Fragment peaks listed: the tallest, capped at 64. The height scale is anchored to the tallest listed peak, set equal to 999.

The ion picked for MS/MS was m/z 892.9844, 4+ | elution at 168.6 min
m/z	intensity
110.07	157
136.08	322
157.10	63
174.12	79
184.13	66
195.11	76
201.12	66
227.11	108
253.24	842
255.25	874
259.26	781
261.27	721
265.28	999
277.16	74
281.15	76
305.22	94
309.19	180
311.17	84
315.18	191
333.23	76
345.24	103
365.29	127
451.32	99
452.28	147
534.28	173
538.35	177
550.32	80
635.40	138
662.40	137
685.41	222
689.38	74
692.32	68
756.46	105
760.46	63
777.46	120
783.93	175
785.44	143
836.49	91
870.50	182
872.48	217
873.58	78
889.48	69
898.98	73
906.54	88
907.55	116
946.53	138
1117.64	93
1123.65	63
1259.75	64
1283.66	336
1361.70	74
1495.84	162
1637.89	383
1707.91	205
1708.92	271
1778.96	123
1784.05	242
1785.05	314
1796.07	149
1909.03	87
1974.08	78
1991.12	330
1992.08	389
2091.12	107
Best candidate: (+304.21)-ILASALAQHNGDAAASLTVAEQYVNAFSK(+304.21)
Estimated probability: 90%
Molecular formula: C146[13C]14H256N38[15N]4O49 | Precursor mass error: -2.7 ppm | Backbone bonds with an ion: 12 of 28 | Precursor neutral mass: 3567.908 Da
Assigned peaks:
mz,ion
110.07,immonium H
136.08,immonium Y
305.22,tag ion
451.32,y1
538.35,y2
662.40,b10(2+)
685.41,y3
756.46,y4
783.93,b13(2+)
870.50,y5
873.58,b6
889.48,b16-18(2+)
946.53,b17-17(2+)
1495.84,b12
1637.89,b14
1708.92,b15
1778.96,b16-17
1909.03,b17
1992.08,b18-18
2091.12,b19-18

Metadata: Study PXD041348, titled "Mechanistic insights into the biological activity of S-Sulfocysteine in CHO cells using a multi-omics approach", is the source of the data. In terms of species, the sample is from Cricetulus griseus. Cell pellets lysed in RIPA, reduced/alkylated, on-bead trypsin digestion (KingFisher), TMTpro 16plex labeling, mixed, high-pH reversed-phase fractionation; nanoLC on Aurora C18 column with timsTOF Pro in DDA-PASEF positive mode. Digestion of the proteins employed trypsin. The spectra were recorded on timsTOF Pro.